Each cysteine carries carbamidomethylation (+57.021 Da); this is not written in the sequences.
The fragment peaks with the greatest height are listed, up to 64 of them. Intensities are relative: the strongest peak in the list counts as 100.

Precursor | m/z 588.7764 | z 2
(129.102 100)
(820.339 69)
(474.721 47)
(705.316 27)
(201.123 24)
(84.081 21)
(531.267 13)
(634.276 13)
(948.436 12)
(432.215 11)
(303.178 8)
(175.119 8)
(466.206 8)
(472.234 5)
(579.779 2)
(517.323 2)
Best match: DLKDASDEQR, very high, 99%
Precursor mass error: -3.1 ppm | Share of listed intensity explained: 72%
Ions assigned: 84.081 [K-NH3 immonium] | 175.119 [y1] | 201.123 [a2] | 303.178 [y2] | 432.215 [y3] | 466.206 [y8-NH3++] | 472.234 [b4] | 474.721 [y8++] | 531.267 [y9++] | 579.779 [p-H2O++] | 634.276 [y5] | 705.316 [y6] | 820.339 [y7] | 948.436 [y8]

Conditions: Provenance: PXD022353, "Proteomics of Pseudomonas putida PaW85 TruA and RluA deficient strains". Taxon: Pseudomonas putida KT2440. The sample: strain: PaW85 (KT2440 isogenic); material: whole cells; genotype: rluA deletion; medium: M9 glucose + casamino acids; time: mid-log phase. Protease: trypsin. Source instrument: LTQ Orbitrap XL.